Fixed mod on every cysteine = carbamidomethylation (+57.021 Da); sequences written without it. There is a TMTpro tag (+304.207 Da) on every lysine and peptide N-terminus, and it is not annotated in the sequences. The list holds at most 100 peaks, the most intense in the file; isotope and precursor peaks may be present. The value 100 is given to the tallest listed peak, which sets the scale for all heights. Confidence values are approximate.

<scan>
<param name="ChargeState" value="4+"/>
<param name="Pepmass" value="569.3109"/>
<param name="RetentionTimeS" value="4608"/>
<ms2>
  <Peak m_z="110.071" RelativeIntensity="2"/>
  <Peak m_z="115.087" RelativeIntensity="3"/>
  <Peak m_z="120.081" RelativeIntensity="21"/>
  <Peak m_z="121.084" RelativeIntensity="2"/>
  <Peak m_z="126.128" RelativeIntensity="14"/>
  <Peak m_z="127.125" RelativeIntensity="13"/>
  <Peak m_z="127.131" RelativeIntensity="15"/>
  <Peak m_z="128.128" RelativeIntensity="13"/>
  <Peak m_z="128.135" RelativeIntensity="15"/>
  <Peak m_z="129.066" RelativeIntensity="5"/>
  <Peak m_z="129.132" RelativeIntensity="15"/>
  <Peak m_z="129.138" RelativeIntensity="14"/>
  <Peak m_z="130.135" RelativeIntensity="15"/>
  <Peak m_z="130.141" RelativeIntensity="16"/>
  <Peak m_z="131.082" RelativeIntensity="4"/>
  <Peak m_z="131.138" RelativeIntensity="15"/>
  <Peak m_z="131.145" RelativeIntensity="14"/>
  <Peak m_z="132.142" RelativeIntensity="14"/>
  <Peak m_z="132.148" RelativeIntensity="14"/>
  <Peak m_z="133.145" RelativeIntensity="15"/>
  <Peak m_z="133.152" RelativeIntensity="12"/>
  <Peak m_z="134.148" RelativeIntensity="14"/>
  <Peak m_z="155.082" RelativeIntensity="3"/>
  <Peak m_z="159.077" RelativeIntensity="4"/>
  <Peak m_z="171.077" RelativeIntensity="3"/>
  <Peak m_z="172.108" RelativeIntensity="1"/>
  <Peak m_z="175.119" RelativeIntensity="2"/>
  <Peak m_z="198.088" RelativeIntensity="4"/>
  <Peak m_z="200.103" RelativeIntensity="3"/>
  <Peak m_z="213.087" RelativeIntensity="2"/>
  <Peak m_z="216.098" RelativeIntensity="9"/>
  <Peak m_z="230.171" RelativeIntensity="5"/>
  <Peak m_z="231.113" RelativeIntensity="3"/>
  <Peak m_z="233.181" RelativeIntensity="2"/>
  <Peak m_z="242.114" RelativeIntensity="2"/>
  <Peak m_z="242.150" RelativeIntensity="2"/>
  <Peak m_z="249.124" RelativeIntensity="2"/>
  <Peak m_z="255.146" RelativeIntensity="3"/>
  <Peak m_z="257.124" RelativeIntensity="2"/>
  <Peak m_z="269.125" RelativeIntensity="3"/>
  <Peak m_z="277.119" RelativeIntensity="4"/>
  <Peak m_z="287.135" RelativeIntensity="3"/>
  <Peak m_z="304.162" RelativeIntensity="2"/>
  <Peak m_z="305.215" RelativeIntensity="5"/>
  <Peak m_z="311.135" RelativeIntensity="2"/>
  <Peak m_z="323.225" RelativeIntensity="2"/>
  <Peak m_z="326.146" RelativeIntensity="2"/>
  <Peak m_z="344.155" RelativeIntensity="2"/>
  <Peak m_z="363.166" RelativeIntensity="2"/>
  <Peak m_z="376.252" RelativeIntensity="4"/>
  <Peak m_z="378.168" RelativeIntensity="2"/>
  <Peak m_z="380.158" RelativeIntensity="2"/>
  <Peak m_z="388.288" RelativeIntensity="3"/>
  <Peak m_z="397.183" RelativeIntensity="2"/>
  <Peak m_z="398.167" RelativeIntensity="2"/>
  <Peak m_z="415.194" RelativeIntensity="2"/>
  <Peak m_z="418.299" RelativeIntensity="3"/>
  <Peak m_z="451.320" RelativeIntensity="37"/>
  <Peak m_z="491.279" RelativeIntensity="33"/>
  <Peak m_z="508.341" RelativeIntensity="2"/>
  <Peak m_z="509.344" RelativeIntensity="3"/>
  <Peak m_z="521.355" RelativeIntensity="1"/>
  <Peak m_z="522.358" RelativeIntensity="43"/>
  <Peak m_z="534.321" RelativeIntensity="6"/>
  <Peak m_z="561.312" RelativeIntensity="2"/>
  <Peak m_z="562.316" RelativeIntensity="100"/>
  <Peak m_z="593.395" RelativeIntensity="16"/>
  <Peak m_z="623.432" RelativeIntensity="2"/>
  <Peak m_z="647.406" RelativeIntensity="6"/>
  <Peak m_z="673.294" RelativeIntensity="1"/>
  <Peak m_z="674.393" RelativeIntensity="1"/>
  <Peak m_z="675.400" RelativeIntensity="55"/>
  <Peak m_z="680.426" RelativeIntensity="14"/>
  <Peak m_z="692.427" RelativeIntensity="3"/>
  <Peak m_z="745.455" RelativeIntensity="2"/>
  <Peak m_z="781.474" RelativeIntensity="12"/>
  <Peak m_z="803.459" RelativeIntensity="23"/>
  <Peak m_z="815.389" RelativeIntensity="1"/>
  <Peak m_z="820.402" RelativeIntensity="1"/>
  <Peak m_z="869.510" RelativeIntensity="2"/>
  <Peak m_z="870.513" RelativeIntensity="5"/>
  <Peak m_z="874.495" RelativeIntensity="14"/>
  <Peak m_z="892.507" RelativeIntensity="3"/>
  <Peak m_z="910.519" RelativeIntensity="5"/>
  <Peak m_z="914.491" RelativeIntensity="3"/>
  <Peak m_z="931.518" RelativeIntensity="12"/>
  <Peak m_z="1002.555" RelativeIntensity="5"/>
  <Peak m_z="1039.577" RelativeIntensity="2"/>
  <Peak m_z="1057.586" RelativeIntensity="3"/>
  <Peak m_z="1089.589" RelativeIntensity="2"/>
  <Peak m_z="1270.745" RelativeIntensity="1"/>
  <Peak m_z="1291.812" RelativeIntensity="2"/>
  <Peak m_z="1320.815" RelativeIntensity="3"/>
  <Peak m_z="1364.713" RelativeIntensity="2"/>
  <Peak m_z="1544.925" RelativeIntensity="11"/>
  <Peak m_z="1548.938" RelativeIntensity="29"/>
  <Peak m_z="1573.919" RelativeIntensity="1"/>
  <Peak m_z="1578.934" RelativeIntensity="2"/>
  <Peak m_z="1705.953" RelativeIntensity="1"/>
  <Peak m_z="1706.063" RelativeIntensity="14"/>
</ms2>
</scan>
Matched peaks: 451.320 y1 +K, 522.358 y2 +A, 593.395 y3 +A, 680.426 y4 +S, 781.474 y5 +T, 910.519 y6 +E, 1057.586 y7 +F, 376.252 b1 +A, 491.279 b2 +D, 562.316 b3 +A, 675.400 b4 +L, 803.459 b5 +Q, 874.495 b6 +A, 931.518 b7 +G, 1002.555 b8 +A, 1089.589 b9 +S, 1364.713 b11 +QF, 892.507 y6-H2O, 1039.577 y7-H2O, 914.491 b7-NH3, 534.321 a3, 647.406 a4, 129.066 int(AG), 131.082 int(AS-CO), 159.077 int(AS), 172.108 int(QA-CO), 198.088 int(SQ-H2O), 200.103 int(QA), 216.098 int(SQ), 242.150 int(LQ), 249.124 int(FE-CO), 257.124 int(QAG), 269.125 int(ASQ-H2O), 277.119 int(FE), 287.135 int(ASQ), 344.155 int(GASQ), 363.166 int(SQF), 378.168 int(FET), 120.081 imm(F), 305.215 intact tag, 126.128 reporter, 127.125 reporter, 127.131 reporter, 128.128 reporter, 128.135 reporter, 129.132 reporter, 129.138 reporter, 130.135 reporter, 130.141 reporter, 131.138 reporter, 131.145 reporter, 132.142 reporter, 132.148 reporter, 133.145 reporter, 133.152 reporter, 134.148 reporter, 121.084 imm(F) isotope
Assignment: ADALQAGASQFETSAAK (almost certain)
Elemental formula: C86[13C]14H162N22[15N]4O33; Mass error: -0.2 ppm; Share of listed intensity explained: 83%; Backbone bonds with an ion: 16 of 16; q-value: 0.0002

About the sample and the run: Source organism: Rattus norvegicus. The sample: material: hippocampus; time: young adult (8 weeks old at start); tmt mix: ethanol gavage and water gavage rats; fraction: 3. Protein cleavage by trypsin. Measurements were performed with Q Exactive HF as the instrument.